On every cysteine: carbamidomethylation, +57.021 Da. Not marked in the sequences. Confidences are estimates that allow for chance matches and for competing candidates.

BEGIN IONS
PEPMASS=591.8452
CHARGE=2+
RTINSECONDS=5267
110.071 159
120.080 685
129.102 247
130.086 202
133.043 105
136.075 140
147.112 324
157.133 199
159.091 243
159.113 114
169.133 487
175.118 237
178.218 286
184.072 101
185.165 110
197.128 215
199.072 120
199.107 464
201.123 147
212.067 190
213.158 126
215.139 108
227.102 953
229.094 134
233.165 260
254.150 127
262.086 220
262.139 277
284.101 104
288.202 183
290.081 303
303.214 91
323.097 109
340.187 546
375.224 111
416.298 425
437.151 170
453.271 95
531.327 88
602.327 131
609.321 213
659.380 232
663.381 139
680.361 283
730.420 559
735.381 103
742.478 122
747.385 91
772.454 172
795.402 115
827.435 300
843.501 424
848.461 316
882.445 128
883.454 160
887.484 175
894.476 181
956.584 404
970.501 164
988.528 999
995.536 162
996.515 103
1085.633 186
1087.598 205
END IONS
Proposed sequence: EPLLKDPSRK
How sure: unlikely
Not ruled out: PELKLDPSRK - unlikely; EPLKLDPSRK - unlikely
The peaks leave doubt about the order of one residue pair.
Peak assignments, assuming the first:
  147.112 y1 +K
  303.214 y2 +R
  602.327 y5 +DPS
  730.420 y6 +K
  843.501 y7 +L
  956.584 y8 +L
  227.102 b2 +EP
  340.187 b3 +L
  453.271 b4 +L
  129.102 y1-H2O
  130.086 y1-NH3
  199.107 a2

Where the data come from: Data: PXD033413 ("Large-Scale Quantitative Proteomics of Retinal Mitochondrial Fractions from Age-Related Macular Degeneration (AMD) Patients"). Sampled organism(s): Homo sapiens. The sample: material: retinal pigment epithelium, organelle-enriched fraction; clinical group: no AMD (Minnesota Grading System stage 1). Protease: trypsin. MS/MS acquired on Orbitrap Fusion Lumos.